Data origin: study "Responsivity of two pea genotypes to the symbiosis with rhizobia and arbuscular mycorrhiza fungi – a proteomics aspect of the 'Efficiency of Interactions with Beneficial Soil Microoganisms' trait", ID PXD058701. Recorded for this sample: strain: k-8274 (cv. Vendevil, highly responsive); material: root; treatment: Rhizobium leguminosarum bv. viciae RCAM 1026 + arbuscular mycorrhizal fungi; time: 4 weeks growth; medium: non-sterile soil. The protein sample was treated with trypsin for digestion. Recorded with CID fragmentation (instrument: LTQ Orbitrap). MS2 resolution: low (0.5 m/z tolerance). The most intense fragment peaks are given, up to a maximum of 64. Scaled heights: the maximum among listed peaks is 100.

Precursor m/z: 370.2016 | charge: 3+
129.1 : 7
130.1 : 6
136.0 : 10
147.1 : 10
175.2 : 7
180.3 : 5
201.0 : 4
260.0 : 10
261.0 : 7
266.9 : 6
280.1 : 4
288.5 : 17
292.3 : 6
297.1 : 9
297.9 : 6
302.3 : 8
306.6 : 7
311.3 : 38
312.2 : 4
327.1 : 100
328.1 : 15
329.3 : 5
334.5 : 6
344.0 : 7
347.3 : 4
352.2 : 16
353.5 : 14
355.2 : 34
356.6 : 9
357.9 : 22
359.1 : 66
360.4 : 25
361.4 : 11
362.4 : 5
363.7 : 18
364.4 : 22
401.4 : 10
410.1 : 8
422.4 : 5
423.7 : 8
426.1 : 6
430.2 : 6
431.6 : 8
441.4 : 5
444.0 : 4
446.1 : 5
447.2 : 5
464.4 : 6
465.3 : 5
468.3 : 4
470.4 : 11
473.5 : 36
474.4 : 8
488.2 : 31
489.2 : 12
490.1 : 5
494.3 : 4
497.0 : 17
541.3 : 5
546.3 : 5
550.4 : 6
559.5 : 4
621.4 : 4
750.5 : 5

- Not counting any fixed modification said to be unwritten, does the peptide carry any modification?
  No, there is none to report.

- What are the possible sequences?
  1) YKEEAEVLK 99%

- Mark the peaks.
  Imm-Y 136.0; y1+ 147.1; y2+ 260.0; y5++ 280.1; b5++ 311.3; y3+ 359.1; precursor-H2O+++ 364.4; y8++ 473.5; y4+ 488.2; y4+ iso1 489.2

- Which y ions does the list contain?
  y1, y2, y3, y4, y5 and y8.

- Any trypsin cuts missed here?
  1, located after K2.